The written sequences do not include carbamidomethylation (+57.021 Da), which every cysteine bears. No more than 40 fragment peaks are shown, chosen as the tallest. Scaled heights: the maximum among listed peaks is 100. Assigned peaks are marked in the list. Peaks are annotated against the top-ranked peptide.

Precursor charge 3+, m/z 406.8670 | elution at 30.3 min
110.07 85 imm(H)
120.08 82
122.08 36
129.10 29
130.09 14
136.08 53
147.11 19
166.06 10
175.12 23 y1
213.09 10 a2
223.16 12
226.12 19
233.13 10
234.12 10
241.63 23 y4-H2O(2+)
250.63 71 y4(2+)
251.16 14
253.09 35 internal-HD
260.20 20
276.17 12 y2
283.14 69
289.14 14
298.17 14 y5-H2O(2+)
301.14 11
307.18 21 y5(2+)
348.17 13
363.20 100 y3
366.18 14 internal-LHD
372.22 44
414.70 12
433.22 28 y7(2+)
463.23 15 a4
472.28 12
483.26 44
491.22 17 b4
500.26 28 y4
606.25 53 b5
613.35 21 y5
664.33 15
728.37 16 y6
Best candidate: (pyro)-QELHDIHSTR
Confidence in the match: very strong, 99%
Alternative assignments: n/a
Modified residues: cyclisation to pyroglutamate on the N-terminus | Molecular formula: C51H79N17O18 | Monoisotopic mass: 1217.5789 Da | Explained intensity: 51% | Observed mass: 1217.579 Da | Order taken from the database: Q1-L3

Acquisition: Species: Homo sapiens. The fragmentation method was HCD.